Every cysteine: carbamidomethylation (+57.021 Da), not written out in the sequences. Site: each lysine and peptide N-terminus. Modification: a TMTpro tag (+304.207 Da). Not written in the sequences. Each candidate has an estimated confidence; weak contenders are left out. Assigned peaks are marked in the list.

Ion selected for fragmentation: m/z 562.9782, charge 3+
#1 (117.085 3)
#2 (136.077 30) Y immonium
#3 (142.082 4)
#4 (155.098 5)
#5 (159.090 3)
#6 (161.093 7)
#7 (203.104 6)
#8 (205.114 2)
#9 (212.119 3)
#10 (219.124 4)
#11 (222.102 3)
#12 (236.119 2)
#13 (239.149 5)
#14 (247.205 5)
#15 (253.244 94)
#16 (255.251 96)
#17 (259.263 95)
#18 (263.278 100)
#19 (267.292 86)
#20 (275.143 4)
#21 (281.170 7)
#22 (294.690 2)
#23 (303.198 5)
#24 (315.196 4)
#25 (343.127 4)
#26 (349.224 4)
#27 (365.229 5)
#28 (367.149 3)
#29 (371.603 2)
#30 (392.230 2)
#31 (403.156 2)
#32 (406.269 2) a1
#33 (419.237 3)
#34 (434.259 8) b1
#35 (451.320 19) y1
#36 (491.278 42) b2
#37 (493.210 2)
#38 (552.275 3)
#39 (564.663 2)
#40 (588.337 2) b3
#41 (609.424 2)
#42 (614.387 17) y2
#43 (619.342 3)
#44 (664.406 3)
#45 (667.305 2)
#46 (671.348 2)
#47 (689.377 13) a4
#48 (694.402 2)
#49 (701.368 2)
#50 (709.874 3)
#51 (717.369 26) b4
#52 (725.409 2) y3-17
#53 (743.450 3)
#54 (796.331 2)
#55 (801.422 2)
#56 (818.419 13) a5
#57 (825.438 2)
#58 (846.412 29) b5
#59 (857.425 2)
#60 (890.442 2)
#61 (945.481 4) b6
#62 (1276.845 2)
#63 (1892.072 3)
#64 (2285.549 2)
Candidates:
#1 EGPEEVQYK: near certain
Modifications: only the fixed ones; Chemical formula: C63[13C]14H121N13[15N]4O24; Monoisotopic mass: 1685.9121 Da; Intensity explained: 25%; Cleavages seen: 8 of 8; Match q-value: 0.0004; Organism: Cricetulus griseus; Precursor neutral mass: 1685.913 Da; Order not fixed by the main ion series: none

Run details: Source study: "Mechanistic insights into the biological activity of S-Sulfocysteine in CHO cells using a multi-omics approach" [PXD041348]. The sample was prepared from Cricetulus griseus. Sample conditions: run type: fraction series; strain: CHO-K1 GS; material: cells; extract: tryptic peptides, high pH reversed-phase fraction; fraction: fraction 1. The protein sample was treated with trypsin for digestion. The instrument used was timsTOF Pro.